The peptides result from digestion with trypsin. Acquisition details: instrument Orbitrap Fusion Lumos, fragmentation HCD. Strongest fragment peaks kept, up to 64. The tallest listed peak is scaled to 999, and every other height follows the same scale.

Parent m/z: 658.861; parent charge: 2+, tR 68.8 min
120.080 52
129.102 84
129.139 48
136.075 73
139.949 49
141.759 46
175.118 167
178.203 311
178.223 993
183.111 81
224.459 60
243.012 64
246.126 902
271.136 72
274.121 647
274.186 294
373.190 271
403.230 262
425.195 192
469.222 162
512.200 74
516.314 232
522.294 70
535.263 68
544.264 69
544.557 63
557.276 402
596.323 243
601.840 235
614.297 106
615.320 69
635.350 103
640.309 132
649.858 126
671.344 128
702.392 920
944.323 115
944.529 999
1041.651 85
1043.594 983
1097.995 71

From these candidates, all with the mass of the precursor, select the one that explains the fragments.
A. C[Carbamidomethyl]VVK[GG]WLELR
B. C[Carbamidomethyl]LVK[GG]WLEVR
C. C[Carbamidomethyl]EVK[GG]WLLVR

Option B: C[Carbamidomethyl]LVK[GG]WLEVR.

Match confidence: 0.99
Labelled peaks: y_1 175.12, y_2 274.19, y_3 403.23, y_4 516.31, y_5 702.39, y_6 944.53, y_7 1043.59, y_7(2+) 522.29, b_2 274.12, b_3 373.19, b_4 615.32, a_2 246.13, p-H2O(2+) 649.86, int K[GG]WLE 671.34